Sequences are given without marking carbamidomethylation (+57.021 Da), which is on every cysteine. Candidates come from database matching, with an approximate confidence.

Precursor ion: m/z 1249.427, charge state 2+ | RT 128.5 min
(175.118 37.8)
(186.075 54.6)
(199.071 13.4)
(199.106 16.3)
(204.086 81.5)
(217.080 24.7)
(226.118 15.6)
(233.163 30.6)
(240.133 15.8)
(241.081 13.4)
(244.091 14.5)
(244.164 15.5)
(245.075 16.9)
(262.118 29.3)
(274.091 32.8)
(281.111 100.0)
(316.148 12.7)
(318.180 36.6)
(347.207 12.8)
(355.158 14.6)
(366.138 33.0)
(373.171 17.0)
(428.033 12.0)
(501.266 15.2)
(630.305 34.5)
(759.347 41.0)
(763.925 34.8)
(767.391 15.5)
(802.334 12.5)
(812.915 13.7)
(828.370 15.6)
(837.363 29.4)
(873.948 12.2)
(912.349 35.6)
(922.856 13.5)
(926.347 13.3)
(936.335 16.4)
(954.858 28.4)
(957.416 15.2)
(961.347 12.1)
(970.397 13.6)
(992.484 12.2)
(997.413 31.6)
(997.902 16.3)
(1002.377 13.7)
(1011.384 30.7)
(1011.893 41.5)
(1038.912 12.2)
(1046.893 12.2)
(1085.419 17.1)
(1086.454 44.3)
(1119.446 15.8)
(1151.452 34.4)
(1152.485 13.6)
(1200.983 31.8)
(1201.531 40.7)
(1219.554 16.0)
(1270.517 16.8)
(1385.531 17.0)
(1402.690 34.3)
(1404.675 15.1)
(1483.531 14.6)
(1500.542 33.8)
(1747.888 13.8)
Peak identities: 281.111: y2+; 1086.454: b9-H3PO4+; 759.347: b6+; 318.180: FGL internal; 630.305: b5+; 262.118: GFG internal; 217.080: a2+; 373.171: b3+; 245.075: b2+; 828.370: b7-H3PO4+; 957.416: b8-H3PO4+; 501.266: b4+; 355.158: b3-H2O+; 926.347: b7+; 802.334: y7+
Candidates, best first:
1) DEKKEES[Phospho]EES[Phospho]DDDM[Oxidation]GFGLFD | near certain, 99%
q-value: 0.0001; Measured neutral mass: 2496.839 Da; Order taken from the database: D1-E2, E8-D13, M14-L18, F19-D20

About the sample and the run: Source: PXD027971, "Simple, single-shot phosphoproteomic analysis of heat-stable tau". Species listed for the study: Macaca mulatta and Rattus norvegicus. Experimental condition: material: dorsolateral prefrontal cortex; time: 25.3 years of age; age group: aged; extract: heat-stable fraction, TiO2 phosphopeptide enrichment. Digestion of the proteins employed trypsin. The instrument in this experiment was Q Exactive.